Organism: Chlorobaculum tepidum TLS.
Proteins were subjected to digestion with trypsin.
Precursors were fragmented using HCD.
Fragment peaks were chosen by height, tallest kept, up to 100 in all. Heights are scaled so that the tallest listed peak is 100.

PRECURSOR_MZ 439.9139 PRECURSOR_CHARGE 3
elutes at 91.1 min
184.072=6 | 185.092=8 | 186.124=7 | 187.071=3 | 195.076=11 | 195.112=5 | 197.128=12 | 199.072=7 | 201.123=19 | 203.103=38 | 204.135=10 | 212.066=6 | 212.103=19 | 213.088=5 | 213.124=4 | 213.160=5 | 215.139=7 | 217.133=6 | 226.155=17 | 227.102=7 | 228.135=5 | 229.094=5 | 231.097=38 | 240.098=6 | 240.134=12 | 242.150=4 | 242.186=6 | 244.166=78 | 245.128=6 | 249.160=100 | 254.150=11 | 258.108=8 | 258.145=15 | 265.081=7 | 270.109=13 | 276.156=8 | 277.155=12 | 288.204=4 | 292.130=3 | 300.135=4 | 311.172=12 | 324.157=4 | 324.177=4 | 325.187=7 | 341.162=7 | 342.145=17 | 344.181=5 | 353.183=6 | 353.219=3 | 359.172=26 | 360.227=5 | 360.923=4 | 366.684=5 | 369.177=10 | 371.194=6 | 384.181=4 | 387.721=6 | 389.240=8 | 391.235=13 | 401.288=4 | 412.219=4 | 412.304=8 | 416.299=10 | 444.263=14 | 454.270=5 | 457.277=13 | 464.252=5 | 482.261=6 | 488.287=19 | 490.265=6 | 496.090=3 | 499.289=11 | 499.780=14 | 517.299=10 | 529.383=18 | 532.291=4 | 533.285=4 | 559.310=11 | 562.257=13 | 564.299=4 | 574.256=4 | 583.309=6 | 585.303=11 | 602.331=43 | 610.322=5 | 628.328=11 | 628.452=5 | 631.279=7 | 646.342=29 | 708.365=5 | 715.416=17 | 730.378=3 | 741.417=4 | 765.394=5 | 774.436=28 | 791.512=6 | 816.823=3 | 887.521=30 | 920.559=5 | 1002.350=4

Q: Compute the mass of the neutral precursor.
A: 1316.720 Da, found by subtracting 1.00728 from the m/z and multiplying the difference by 3.

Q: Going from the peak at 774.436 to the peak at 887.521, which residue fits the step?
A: The residue matching the gap of 113.085 is leucine or isoleucine (L/I), residue mass 113.084.

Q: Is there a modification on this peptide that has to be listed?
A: Nope.

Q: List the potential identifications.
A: SLTELKEQLEK [very high, 99%]

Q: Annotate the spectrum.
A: 201.123 is b2, 258.145 is y2-H2O, 276.156 is y2, 387.721 is y6++, 389.240 is y3, 444.263 is y7++, 499.289 is y4-H2O, 499.780 is y8-H2O++, 517.299 is y4, 559.310 is y9++, 628.328 is y5-H2O, 646.342 is y5, 774.436 is y6, 887.521 is y7
Probable second peptide in the scan: YINPFPK [z=2] - 244.166 is y2, 277.155 is b2, 391.235 is y3, 488.287 is y4, 602.331 is y5, 715.416 is y6